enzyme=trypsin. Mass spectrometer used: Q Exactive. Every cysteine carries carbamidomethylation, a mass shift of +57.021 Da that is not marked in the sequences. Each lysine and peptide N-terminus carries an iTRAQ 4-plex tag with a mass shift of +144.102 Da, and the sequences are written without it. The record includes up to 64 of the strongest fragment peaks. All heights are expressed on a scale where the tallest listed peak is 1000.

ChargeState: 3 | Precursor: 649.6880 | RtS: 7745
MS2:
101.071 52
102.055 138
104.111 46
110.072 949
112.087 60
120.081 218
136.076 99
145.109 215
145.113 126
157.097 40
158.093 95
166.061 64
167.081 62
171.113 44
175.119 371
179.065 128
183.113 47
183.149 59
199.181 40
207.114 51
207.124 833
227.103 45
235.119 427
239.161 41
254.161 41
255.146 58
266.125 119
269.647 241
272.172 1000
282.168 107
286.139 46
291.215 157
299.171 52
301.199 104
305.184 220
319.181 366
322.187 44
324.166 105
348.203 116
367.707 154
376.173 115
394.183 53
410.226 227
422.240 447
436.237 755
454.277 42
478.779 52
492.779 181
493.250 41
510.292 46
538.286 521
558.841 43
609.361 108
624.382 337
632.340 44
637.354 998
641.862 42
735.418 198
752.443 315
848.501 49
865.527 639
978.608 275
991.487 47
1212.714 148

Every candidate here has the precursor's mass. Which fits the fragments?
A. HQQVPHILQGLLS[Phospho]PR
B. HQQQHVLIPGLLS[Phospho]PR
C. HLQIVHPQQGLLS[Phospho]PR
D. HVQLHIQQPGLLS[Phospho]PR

The answer is A, HQQVPHILQGLLS[Phospho]PR. Count of matched b and y ions: 12 for A, 7 for B, 4 for C and 4 for D.

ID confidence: 99%
Ions assigned:
| m/z | ion |
|---|---|
| 175.119 | y1 |
| 272.172 | y2 |
| 282.168 | b1 |
| 410.226 | b2 |
| 538.286 | b3 |
| 269.647 | b3++ |
| 637.354 | b4 |
| 319.181 | b4++ |
| 367.707 | b5++ |
| 436.237 | b6++ |
| 492.779 | b7++ |
| 641.862 | b10++ |
| 158.093 | y1-NH3 |
| 254.161 | y2-H2O |
| 255.146 | y2-NH3 |
| 454.277 | y4-H3PO4 |
| 324.166 | y5-H2O++ |
| 624.382 | y6-H3PO4 |
| 752.443 | y7-H3PO4 |
| 865.527 | y8-H3PO4 |
| 978.608 | y9-H3PO4 |
| 1212.714 | y11-H3PO4 |
| 510.292 | a3 |
| 609.361 | a4 |
| 171.113 | int(GL) |
| 207.124 | int(PH-CO) |
| 235.119 | int(PH) |
| 299.171 | int(LQG) |
| 348.203 | int(PHI) |
| 101.071 | Imm-Q |
| 110.072 | Imm-H |
| 112.087 | Imm-R-NH3 |
| 145.109 | tag ion |